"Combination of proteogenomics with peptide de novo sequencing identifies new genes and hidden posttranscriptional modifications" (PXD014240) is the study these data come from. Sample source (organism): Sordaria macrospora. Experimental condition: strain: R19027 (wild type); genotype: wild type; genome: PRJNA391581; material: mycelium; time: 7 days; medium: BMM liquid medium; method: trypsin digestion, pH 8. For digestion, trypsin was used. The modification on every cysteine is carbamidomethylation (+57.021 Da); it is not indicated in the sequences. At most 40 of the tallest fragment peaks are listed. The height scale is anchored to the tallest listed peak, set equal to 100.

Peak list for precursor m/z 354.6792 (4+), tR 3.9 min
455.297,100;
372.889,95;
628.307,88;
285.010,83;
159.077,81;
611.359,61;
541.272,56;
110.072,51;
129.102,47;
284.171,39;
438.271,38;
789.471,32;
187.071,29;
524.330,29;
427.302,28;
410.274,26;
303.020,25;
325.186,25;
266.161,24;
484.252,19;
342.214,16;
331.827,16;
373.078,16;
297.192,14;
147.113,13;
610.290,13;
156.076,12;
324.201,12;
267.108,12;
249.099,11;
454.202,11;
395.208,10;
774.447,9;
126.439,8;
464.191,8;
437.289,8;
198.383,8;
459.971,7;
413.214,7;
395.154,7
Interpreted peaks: {"b4": 455.297, "y6": 628.307, "internal AS": 159.077, "y5": 541.272, "Imm-H": 110.072, "y1-H2O": 129.102, "y2": 284.171, "b4-NH3": 438.271, "internal DA": 187.071, "a4": 427.302, "b3-NH3": 325.186, "y2-H2O": 266.161, "y4": 484.252, "b3": 342.214, "y1": 147.113, "y6-H2O": 610.290, "b3-H2O": 324.201, "internal EH": 267.108, "internal EH-H2O": 249.099, "y3-H2O": 395.208, "b4-H2O": 437.289, "y3": 413.214}
Interpretation: KVNLM[Oxidation]DASGAEHK
How sure: 99%
Other candidates: none in contention
Modified residues: oxidation on M5 | Monoisotopic mass: 1414.6875 Da | Mass error: +0.2 ppm | Share of listed intensity explained: 61% | Bond coverage: 8 of 12 | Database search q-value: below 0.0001 | Observed mass: 1414.688 Da